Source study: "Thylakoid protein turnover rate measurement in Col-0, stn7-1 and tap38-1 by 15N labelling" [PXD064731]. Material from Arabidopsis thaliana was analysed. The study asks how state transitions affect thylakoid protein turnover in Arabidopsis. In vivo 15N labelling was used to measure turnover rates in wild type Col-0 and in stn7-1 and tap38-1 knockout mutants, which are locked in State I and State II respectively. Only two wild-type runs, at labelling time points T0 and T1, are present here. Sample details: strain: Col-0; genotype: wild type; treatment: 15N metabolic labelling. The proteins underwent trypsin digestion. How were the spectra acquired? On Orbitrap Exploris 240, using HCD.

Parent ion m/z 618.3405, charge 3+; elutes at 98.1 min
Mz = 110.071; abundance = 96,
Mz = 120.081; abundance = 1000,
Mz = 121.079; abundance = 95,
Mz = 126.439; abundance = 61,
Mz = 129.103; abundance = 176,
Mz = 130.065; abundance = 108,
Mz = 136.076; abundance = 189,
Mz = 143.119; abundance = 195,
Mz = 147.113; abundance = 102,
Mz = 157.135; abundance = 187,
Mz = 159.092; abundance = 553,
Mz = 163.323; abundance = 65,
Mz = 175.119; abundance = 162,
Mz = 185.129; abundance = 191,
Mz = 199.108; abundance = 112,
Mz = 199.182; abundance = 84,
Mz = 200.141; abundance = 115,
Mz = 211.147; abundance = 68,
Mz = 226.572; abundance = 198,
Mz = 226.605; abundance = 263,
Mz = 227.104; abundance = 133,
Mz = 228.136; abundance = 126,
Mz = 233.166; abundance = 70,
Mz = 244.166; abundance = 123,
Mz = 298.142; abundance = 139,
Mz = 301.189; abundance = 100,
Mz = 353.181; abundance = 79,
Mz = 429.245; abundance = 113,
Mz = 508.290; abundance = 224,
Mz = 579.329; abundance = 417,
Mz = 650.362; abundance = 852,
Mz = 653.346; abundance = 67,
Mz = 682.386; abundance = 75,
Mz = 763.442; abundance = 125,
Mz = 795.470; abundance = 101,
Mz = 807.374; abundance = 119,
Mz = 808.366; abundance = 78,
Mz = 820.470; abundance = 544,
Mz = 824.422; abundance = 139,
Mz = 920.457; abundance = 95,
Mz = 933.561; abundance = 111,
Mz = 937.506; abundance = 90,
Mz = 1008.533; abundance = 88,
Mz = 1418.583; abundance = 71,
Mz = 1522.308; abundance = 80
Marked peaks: y1 +R (175.119) | y4 +SVF (508.290) | y5 +A (579.329) | y6 +A (650.362) | y7 +I (763.442) | y8 +G (820.470) | y9 +L (933.561) | b2 +IA (185.129) | b7 (807.374) | b8 +L (920.457) | a2 (157.135) | imm(F) (120.081) | imm(Y) (136.076) | imm(W) (159.092)
Shortlist: {"IAWYGSELLGIAASVFR": "99%"}
Modified residues: none; Calculated mass: 1851.9883 Da; Mass error: +6.1 ppm; Neutral mass: 1852.000 Da; Residues whose order the peaks leave open: I1-A2, W3-E7, S14-F16